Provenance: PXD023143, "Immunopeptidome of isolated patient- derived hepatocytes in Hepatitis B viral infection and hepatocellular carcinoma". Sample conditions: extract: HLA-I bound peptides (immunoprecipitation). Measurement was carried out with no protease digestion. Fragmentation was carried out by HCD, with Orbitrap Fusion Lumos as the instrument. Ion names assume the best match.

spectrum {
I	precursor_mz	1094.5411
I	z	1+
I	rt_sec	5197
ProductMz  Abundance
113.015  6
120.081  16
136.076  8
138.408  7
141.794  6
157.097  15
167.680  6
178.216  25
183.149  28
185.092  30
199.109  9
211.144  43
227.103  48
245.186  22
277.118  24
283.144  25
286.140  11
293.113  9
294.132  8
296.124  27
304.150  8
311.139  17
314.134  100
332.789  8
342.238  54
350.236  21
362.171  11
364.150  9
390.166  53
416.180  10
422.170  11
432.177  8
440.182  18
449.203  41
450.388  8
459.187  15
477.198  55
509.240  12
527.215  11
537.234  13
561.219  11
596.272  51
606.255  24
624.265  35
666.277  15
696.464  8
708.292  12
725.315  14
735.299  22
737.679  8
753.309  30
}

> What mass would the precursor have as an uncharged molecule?
Evaluating 1 × (m/z − 1.00728) gives 1093.534 Da.

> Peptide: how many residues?
It contains 9 residues.

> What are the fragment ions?
immonium F: 120.08
immonium Y: 136.08
a2: 157.10
int(PI-CO): 183.15
b2: 185.09
int(PE-CO): 199.11
int(PI): 211.14
int(PE): 227.10
y2: 245.19
int(FE): 277.12
int(YF-CO): 283.14
a3: 286.14
int(EY): 293.11
int(YF): 311.14
b3: 314.13
y3: 342.24
int(PEY): 390.17
int(EYF-H2O): 422.17
int(EYF): 440.18
a4: 449.20
b4-H2O: 459.19
b4: 477.20
int(PEYF): 537.23
a5: 596.27
b5-H2O: 606.26
b5: 624.27
int(PEYFE): 666.28
a6: 725.32
b6-H2O: 735.30
b6: 753.31

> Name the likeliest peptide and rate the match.
SPEYFEPIL - 99%